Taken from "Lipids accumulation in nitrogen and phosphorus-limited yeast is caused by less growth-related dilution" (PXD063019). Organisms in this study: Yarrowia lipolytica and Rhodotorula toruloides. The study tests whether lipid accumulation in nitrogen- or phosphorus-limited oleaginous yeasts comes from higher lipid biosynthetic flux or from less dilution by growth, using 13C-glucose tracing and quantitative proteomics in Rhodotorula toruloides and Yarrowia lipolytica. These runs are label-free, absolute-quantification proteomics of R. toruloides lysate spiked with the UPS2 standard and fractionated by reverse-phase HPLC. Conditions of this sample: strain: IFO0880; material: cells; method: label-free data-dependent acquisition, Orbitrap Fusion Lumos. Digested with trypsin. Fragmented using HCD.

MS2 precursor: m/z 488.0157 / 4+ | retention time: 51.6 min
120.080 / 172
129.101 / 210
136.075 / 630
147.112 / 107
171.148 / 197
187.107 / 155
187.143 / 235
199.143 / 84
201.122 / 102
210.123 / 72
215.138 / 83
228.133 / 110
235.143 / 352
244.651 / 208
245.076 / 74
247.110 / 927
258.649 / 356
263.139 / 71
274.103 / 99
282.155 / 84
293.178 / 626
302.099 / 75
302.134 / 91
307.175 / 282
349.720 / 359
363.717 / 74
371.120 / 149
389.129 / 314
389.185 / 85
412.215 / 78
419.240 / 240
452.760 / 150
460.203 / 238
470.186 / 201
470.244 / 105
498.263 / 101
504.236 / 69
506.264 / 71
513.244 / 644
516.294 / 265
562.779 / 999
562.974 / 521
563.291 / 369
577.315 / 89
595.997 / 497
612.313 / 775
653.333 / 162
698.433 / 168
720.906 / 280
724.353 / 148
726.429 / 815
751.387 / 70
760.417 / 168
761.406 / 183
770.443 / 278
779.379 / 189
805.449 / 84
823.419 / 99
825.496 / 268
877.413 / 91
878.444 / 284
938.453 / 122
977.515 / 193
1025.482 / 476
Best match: YVRPPIVVSDVSRPHPM
Est. probability: 0.99
Runners-up: nothing close
Molecular formula: C88H141N25O23S | Calculated mass: 1948.0353 Da | Error: -0.8 ppm | Bonds covered: 12 of 16 | Specificity: one end was not made by the enzyme
Fragment ions: [(247.110, "y2"), (724.353, "y6"), (823.419, "y7"), (412.215, "y7++"), (938.453, "y8"), (1025.482, "y9"), (513.244, "y9++"), (562.779, "y10++"), (612.313, "y11++"), (562.974, "y15+++"), (595.997, "y16+++"), (263.139, "b2"), (419.240, "b3"), (210.123, "b3++"), (516.294, "b4"), (258.649, "b4++"), (307.175, "b5++"), (726.429, "b6"), (363.717, "b6++"), (825.496, "b7"), (504.236, "y9-H2O++"), (235.143, "a2"), (698.433, "a6"), (171.148, "internal VV-CO"), (187.107, "internal VS"), (199.143, "internal VV"), (302.134, "internal VSD"), (136.075, "immonium Y")]